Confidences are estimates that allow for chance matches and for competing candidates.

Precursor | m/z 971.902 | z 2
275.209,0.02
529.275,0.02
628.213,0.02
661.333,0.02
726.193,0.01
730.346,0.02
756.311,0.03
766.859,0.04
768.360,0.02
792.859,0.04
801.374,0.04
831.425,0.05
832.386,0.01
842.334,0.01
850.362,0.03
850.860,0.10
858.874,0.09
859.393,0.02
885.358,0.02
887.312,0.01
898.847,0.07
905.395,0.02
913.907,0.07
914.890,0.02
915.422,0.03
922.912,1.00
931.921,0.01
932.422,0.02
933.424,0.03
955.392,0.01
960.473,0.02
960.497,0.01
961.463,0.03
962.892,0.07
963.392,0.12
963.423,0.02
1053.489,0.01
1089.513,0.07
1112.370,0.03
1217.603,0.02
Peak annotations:
- 529.275: y4-H2O
- 628.213: b7-H3PO4
- 726.193: b7
- 756.311: b8-H3PO4
- 766.859: y13^2
- 801.374: y14-H3PO4^2
- 831.425: y7
- 850.362: y14^2
- 858.874: y15-H3PO4^2
- 885.358: b9-H3PO4
- 898.847: b16^2
- 922.912: p-H3PO4^2
- 960.473: y8
- 962.892: p-H2O^2
- 963.392: p-NH3^2
- 1089.513: y9
- 1112.370: b10
- 1217.603: y10
Sequence: GADS(ph)GEEKEEGINREDK
ID confidence: 99%
Modifications: phosphorylation on S4
Chemical formula: C73H120N23O37P
Bonds covered: 7 of 16
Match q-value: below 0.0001
From protein: Protein PBDC1 (PBDC1, Q9BVG4)
Protein positions: 194-210
Taxon: Homo sapiens
Observed mass: 1941.789 Da

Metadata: Biological source: Homo sapiens. Protease: trypsin. Data acquired on autoflex.